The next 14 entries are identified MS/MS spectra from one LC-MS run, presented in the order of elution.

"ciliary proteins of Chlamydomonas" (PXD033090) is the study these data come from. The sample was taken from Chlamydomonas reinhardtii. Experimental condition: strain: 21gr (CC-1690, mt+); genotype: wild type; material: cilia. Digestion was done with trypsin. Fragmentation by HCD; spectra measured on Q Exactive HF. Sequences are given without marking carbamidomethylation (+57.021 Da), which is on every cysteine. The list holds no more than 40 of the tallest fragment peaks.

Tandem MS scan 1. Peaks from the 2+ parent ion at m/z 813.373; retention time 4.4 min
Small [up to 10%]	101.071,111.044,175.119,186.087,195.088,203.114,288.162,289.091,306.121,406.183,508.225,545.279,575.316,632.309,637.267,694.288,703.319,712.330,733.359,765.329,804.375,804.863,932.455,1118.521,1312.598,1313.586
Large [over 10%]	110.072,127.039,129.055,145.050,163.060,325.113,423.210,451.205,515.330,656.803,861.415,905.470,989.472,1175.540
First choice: GGAQHGEGAGATSGGGAAGR, 99%
Matched intensity: 36%
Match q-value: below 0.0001
Protein: Uncharacterized protein (CHLRE_06g272350v5, A0A2K3DNE6)
Stretches of unproven order: G1-A3, G10-A11, G14-G19
Matched peaks: 175.119: y1, 545.279: y7, 632.309: y8, 733.359: y9, 861.415: y11, 932.455: y12, 989.472: y13, 1118.521: y14, 1175.540: y15, 1312.598: y16, 656.803: y16++, 186.087: b3, 451.205: b5, 508.225: b6, 637.267: b7, 694.288: b8, 765.329: b9, 423.210: a5, 804.375: parent-H2O++, 804.863: parent-NH3++, 101.071: imm Q, 110.072: imm H

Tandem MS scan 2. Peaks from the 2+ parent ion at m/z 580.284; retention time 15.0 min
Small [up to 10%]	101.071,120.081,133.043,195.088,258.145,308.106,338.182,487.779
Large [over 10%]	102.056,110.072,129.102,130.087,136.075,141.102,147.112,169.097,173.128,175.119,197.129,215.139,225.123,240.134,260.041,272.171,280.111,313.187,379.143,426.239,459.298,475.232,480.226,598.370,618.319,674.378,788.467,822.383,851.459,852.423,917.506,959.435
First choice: TVHGMMLNEK, 90%
Matched intensity: 36%
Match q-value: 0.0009
Protein: 1,3-beta-glucan synthase (CHLRE_13g574900v5, A0A2K3CZX6)
Stretches of unproven order: T1-V2, G4-E9
Matched peaks: 147.112: y1, 822.383: y7, 959.435: y8, 480.226: y8++, 338.182: b3, 129.102: y1-H2O, 130.087: y1-NH3, 258.145: y2-H2O, 173.128: a2, 102.056: imm E, 110.072: imm H

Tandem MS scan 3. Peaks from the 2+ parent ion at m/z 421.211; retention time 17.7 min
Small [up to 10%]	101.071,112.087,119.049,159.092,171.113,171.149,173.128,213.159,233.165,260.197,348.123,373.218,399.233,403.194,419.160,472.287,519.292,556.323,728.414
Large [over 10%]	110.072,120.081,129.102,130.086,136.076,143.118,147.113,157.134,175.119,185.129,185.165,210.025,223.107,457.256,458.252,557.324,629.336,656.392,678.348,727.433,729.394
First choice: YSEMALK, 95%
Matched intensity: 29%
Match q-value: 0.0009
Stretches of unproven order: S2-A5
Matched peaks: 147.113: y1, 260.197: y2, 678.348: y6, 129.102: y1-H2O, 130.086: y1-NH3, 223.107: a2, 348.123: int(SEM), 419.160: int(SEMA), 136.076: imm Y

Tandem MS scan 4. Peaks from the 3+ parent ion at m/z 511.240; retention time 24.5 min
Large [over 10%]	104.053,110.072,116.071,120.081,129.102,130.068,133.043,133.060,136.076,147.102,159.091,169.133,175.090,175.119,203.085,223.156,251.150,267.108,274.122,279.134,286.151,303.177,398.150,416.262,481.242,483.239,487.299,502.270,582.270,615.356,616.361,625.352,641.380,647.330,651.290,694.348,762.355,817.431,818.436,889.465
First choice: MEHIASTDCALQR, 99%
Matched intensity: 60%
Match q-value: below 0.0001
Protein: Uncharacterized protein (CHLRE_12g509100v5, A8IKF1)
Stretches of unproven order: M1-H3, I4-A5, S6-T7
Matched peaks: 175.119: y1, 303.177: y2, 416.262: y3, 487.299: y4, 647.330: y5, 762.355: y6, 398.150: b3, 582.270: b5, 286.151: y2-NH3, 651.290: b6-H2O, 223.156: int(HI-CO), 251.150: int(HI), 267.108: int(EH), 104.053: imm M, 110.072: imm H, 133.043: imm C(cam)
Looks chimeric with: MAAMLQAQR, charge 2, m/z 510.26; its peaks: 203.085: b2, 274.122: b3, 502.270: y4, 615.356: y5, 817.431: y7

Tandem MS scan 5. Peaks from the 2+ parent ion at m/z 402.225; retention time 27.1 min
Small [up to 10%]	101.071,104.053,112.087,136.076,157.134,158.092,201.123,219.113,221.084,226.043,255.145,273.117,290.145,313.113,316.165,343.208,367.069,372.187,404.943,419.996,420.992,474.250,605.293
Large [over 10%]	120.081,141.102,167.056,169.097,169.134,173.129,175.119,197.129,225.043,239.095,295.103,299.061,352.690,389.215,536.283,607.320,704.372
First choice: VPAFVDR, 99%
Matched intensity: 71%
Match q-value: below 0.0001
Stretches of unproven order: none
Matched peaks: 175.119: y1, 290.145: y2, 389.215: y3, 536.283: y4, 607.320: y5, 704.372: y6, 352.690: y6++, 197.129: b2, 158.092: y1-NH3, 273.117: y2-NH3, 372.187: y3-NH3, 169.134: a2, 141.102: int(PA-CO), 169.097: int(PA), 219.113: int(AF), 316.165: int(PAF), 112.087: imm R-NH3, 120.081: imm F

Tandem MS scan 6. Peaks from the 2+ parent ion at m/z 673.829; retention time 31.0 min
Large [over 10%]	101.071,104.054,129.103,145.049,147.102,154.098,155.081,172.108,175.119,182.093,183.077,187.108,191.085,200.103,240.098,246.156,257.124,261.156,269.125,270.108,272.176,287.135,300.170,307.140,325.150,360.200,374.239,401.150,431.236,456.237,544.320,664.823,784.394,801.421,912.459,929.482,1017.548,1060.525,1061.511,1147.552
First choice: QASMQQELANAR, 99%
Matched intensity: 71%
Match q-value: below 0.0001
Protein: Cilia- and flagella-associated protein 45 (CFAP45, A8I9E8)
Stretches of unproven order: Q1-A2, Q6-E7
Matched peaks: 175.119: y1, 246.156: y2, 360.200: y3, 431.236: y4, 544.320: y5, 801.421: y7, 929.482: y8, 1060.525: y9, 1147.552: y10, 200.103: b2, 287.135: b3, 784.394: y7-NH3, 912.459: y8-NH3, 456.237: y8-H2O++, 182.093: b2-H2O, 183.077: b2-NH3, 269.125: b3-H2O, 270.108: b3-NH3, 401.150: b4-NH3, 101.071: a1, 172.108: a2, 664.823: parent-H2O++, 257.124: int(QQ), 104.054: imm M

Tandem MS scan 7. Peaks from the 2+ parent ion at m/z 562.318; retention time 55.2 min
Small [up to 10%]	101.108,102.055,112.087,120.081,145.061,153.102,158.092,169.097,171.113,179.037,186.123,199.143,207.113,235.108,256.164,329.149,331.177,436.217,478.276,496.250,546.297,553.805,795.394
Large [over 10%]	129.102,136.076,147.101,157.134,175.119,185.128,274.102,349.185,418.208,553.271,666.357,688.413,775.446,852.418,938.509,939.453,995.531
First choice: KGYSPIGFVR, 99%
Matched intensity: 39%
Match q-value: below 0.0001
Stretches of unproven order: P5-I6, G7-V9
Matched peaks: 175.119: y1, 478.276: y4, 688.413: y6, 775.446: y7, 938.509: y8, 995.531: y9, 186.123: b2, 349.185: b3, 436.217: b4, 158.092: y1-NH3, 169.097: b2-NH3, 331.177: b3-H2O, 418.208: b4-H2O, 101.108: a1, 553.805: parent-NH3++, 112.087: imm R-NH3, 120.081: imm F, 136.076: imm Y
Looks chimeric with: ALSGEIGFSSR, charge 2, m/z 562.29; its peaks: 185.128: b2, 496.250: y4, 553.271: y5, 666.357: y6, 795.394: y7, 852.418: y8, 939.453: y9

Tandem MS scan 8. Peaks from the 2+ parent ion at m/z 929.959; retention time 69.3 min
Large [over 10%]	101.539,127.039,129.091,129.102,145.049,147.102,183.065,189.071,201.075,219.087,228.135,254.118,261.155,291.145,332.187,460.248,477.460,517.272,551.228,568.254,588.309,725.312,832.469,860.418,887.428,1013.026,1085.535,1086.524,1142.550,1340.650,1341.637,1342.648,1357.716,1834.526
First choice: GMAGSLSLGPGAGSGAAGGAAGGK, 90%
Matched intensity: 41%
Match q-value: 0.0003
Protein: Ion transport domain-containing protein (CHLRE_09g397142v5, A0A2K3DEN8)
Stretches of unproven order: G1-M2, A3-L8, P10-A12, G13-A16, G19-A20, G22-K24
Matched peaks: 261.155: y3, 332.187: y4, 460.248: y6, 517.272: y7, 588.309: y8, 860.418: y12, 1085.535: y15, 1142.550: y16, 189.071: b2, 1342.648: b17, 129.102: y1-H2O

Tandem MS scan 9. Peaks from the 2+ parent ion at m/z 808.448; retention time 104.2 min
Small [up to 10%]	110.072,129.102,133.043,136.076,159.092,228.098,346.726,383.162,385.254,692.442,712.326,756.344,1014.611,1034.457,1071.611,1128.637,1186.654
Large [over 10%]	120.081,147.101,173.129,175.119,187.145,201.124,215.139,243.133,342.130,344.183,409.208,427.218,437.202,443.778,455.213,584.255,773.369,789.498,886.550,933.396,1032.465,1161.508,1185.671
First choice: SLETGGGGAPPPPLPLR, 99%
Matched intensity: 36%
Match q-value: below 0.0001
Protein: Uncharacterized protein (CHLRE_01g022750v5, A0A2K3E663)
Stretches of unproven order: S1-L2, E3-T4, G8-A9, P12-L14, P15-L16
Matched peaks: 175.119: y1, 385.254: y3, 692.442: y6, 789.498: y7, 886.550: y8, 443.778: y8++, 1014.611: y10, 1071.611: y11, 1128.637: y12, 1185.671: y13, 201.124: b2, 712.326: b9-H2O, 173.129: a2, 344.183: int(LET)

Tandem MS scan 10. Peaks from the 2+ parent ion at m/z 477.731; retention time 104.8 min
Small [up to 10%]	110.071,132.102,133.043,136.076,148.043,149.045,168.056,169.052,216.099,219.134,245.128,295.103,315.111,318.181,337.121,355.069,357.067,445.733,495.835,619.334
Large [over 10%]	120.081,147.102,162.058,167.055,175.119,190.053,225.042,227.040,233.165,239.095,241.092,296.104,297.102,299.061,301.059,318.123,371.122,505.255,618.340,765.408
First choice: (+42.01)-M(+15.99)FIGLCR, 99%
Matched intensity: 49%
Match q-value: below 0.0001
Protein: Nuclear gene (Q39605)
Stretches of unproven order: G4-C6
Matched peaks: 175.119: y1, 505.255: y4, 618.340: y5, 765.408: y6, 190.053: b1, 337.121: b2, 318.123: y2-NH3, 162.058: a1, 445.733: parent-CH4SO++, 318.181: int(FIG), 120.081: imm F, 133.043: imm C(cam)

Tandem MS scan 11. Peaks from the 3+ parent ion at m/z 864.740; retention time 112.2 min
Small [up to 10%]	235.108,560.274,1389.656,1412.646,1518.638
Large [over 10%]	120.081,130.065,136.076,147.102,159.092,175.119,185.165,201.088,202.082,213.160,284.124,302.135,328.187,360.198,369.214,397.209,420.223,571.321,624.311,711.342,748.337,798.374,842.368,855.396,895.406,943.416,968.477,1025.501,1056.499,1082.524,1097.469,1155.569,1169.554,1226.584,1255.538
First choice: EATLYGSVGSNTWGSGGLGSSGFSTGR, 99%
Matched intensity: 65%
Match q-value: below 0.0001
Protein: Uncharacterized protein (CHLRE_08g375050v5, A8IZF3)
Stretches of unproven order: E1-A2, L4-T12, G22-F23, S24-G26
Matched peaks: 175.119: y1, 420.223: y4, 624.311: y6, 711.342: y7, 798.374: y8, 855.396: y9, 968.477: y10, 1025.501: y11, 1082.524: y12, 1169.554: y13, 1226.584: y14, 1412.646: y15, 201.088: b2, 302.135: b3, 284.124: b3-H2O, 397.209: b4-H2O, 560.274: b5-H2O, 202.082: int(SN), 235.108: int(FS), 120.081: imm F, 136.076: imm Y, 159.092: imm W

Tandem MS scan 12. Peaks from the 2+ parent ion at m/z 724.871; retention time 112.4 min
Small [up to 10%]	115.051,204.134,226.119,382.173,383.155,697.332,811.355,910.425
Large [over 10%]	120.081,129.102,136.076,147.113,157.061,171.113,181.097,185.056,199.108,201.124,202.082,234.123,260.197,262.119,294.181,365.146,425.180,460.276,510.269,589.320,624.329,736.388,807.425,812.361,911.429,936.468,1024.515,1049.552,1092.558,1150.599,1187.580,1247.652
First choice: SNPTLEAFEAELK, 99%
Matched intensity: 52%
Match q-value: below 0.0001
Protein: Dynein gamma chain, flagellar outer arm (ODA2, Q39575)
Stretches of unproven order: S1-N2, A10-E11
Matched peaks: 147.113: y1, 260.197: y2, 460.276: y4, 589.320: y5, 736.388: y6, 807.425: y7, 936.468: y8, 1049.552: y9, 1150.599: y10, 1247.652: y11, 624.329: y11++, 202.082: b2, 129.102: y1-H2O, 185.056: b2-NH3, 382.173: b4-H2O, 383.155: b4-NH3, 120.081: imm F
Looks chimeric with: NFYLVDADSFTR, charge 2, m/z 724.35; its peaks: 262.119: b2, 425.180: b3, 510.269: y4, 811.355: y7, 910.425: y8

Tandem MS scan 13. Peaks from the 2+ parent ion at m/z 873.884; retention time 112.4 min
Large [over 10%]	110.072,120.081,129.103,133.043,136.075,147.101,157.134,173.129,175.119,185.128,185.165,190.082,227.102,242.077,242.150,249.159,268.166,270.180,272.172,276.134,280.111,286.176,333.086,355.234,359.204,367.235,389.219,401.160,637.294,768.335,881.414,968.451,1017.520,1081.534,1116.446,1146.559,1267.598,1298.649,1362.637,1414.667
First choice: GDCFGEISLMYDSPR, 90%
Matched intensity: 47%
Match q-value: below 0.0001
Stretches of unproven order: G1-C3, G5-E6, Y11-D12
Matched peaks: 175.119: y1, 272.172: y2, 359.204: y3, 637.294: y5, 768.335: y6, 881.414: y7, 968.451: y8, 1081.534: y9, 1267.598: y11, 1414.667: y12, 333.086: b3, 120.081: imm F, 133.043: imm C(cam), 136.075: imm Y

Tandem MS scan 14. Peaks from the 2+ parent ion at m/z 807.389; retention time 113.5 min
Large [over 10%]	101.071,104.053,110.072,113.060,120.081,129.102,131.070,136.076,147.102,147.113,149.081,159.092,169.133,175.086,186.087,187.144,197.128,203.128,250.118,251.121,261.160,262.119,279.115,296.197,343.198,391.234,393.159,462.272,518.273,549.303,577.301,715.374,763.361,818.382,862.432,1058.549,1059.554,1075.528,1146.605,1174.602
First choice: MFNYPVVADDAPFK, 99%
Matched intensity: 53%
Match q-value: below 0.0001
Protein: EML-like second beta-propeller domain-containing protein (CHLRE_06g303400v5, A0A2K3DR49)
Stretches of unproven order: M1-F2, P5-V6, A8-D9, P12-F13
Matched peaks: 147.113: y1, 391.234: y3, 462.272: y4, 577.301: y5, 763.361: y7, 862.432: y8, 1058.549: y10, 279.115: b2, 393.159: b3, 129.102: y1-H2O, 251.121: a2, 169.133: int(PV-CO), 197.128: int(PV), 262.119: int(FN), 296.197: int(PVV), 104.053: imm M, 120.081: imm F, 136.076: imm Y